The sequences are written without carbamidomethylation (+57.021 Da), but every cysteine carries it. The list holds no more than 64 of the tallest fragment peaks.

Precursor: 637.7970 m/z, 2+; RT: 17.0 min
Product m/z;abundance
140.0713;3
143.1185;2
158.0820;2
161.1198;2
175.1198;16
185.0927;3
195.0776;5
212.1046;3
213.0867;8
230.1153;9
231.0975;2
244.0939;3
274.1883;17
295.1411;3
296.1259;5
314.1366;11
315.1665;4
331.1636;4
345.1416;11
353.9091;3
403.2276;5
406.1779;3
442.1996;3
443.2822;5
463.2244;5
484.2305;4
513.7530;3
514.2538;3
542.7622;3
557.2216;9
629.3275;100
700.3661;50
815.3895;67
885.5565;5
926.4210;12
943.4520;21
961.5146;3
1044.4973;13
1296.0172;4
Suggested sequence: Q[Deamidated]TTQDAPEEVR
Conf.: confident, 98%
Share of listed intensity explained: 87%
Protein's organism: Homo sapiens
Observed mass: 1273.579 Da
Fragment ions: 629.3275: y(5) | 815.3895: y(7) | 700.3661: y(6) | 943.4520: y(8) | 274.1883: y(2) | 175.1198: y(1) | 1044.4973: y(9) | 926.4210: y(8)-NH3 | 345.1416: int. TQD | 314.1366: b(3)-H2O | 230.1153: int. TQ | 557.2216: b(5)-H2O | 213.0867: b(2)-H2O | 463.2244: y(8)-H2O++ | 403.2276: y(3) | 331.1636: int. TTQ | 315.1665: y(5)++ | 244.0939: int. QD | 212.1046: int. TQ-H2O | 442.1996: b(4)-H2O | 514.2538: y(9)-H2O++ iso1 | 513.7530: y(9)-H2O++ | 231.0975: b(2)

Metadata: The sample was sourced from Homo sapiens. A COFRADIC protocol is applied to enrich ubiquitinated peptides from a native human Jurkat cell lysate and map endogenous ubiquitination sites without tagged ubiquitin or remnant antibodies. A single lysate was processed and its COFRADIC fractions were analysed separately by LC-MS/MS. Experimental condition: run type: fraction series; strain: Jurkat; material: cell lysate; extract: ubiquitinated peptides (COFRADIC enrichment); method: Q Exactive. Protease: trypsin. Fragmentation mode: HCD.